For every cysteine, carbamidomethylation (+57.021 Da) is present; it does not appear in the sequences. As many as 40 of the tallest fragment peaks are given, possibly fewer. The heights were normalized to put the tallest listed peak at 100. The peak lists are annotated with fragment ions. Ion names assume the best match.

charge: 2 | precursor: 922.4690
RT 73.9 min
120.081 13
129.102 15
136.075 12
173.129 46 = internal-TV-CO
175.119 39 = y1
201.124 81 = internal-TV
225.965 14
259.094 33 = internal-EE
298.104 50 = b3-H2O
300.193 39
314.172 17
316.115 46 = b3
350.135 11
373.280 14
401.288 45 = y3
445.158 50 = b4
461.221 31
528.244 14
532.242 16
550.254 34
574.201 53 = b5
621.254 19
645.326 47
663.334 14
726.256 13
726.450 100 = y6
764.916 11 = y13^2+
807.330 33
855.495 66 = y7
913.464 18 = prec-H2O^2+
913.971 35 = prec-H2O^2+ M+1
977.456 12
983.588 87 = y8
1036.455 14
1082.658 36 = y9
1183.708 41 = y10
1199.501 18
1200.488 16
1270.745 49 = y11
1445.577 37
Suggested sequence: [Acetyl]-GSEEESTVKEPLDLIR [confident]
Molecular formula: C78H130N20O31
Mass error: +1.3 ppm
Explained intensity: 66%
Bond coverage: 10 of 15
Protein match: U6 snRNA-associated Sm-like protein LSm3 (LOC101264277, A0A3Q7INH3)
Residues: 2-17
Organism: Solanum lycopersicum

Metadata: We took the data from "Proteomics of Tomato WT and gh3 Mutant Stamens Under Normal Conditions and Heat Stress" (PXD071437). Taxon: Solanum lycopersicum. Sample conditions: strain: Micro-Tom; material: stamens from 10 mm floral buds. The peptides come from proteins digested with trypsin. Measurements were performed with Q Exactive as the instrument.